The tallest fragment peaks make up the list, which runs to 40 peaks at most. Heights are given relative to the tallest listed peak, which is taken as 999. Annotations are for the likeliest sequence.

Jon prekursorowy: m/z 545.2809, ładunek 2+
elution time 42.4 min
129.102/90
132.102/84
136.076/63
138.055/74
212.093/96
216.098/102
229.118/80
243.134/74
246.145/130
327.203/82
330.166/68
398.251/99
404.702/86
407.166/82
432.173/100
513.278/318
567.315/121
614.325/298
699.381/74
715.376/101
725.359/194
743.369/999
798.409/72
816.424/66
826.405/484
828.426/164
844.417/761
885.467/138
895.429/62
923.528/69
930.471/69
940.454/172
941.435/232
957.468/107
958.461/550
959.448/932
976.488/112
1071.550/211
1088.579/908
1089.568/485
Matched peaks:
132.102: y1 +L
246.145: y2 +N
398.251: b3 +RQL
513.278: b4 +D
614.325: b5 +T
743.369: b6 +E
844.417: b7 +T
958.461: b8 +N
229.118: y2-17
330.166: y3-17
725.359: b6-18
826.405: b7-18
940.454: b8-18
941.435: b8-17
715.376: a6
816.424: a7
930.471: a8
216.098: internal TN
Shortlist:
1. RQLDTETNL, 99%
Modified residues: none; Calculated monoisotopic mass: 1088.5462 Da; Mass error: +1.0 ppm; Intensity explained: 53%; Bond coverage: 6 of 8; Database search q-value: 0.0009; From protein: Nucleoprotein TPR (TPR, P12270); Location: 878-886; Species: Homo sapiens; Stretches of unproven order: R1-L3

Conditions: The sample is from Homo sapiens. Take into account that no protease digestion was applied to these peptides. These spectra were measured on Orbitrap Ascend.